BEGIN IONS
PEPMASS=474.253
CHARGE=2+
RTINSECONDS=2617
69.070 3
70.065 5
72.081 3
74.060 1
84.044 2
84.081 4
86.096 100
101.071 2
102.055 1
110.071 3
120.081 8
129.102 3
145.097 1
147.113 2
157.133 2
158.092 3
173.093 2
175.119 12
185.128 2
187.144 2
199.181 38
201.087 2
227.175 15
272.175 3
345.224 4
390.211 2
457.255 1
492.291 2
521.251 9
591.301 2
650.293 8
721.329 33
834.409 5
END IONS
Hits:
1) ILAEMQSR | 99%
Modifications: none
Theoretical neutral mass: 946.4906 Da
Measured neutral mass: 946.491 Da
Annotation: 84.044 is Imm-E-H2O | 86.096 is Imm-L/I | 101.071 is Imm-Q | 102.055 is Imm-E | 157.133 is LA-CO internal | 158.092 is y1-NH3 | 173.093 is AE-CO internal | 175.119 is y1 | 185.128 is LA internal | 199.181 is a2 | 201.087 is AE internal | 227.175 is b2 | 390.211 is y3 | 521.251 is y4 | 650.293 is y5 | 721.329 is y6 | 834.409 is y7

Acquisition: The study profiles the whole proteomes of 7 Helicobacter pylori strains by LC-MS/MS. It searches the data against a non-redundant tryptic peptide database built from 52 sequenced H. pylori genomes, so that strains without a sequenced genome can also be analysed. Strains are clustered by proteome profile and compared with genome-based clustering, and phosphorylation sites are identified. Peptides were produced with trypsin as the protease.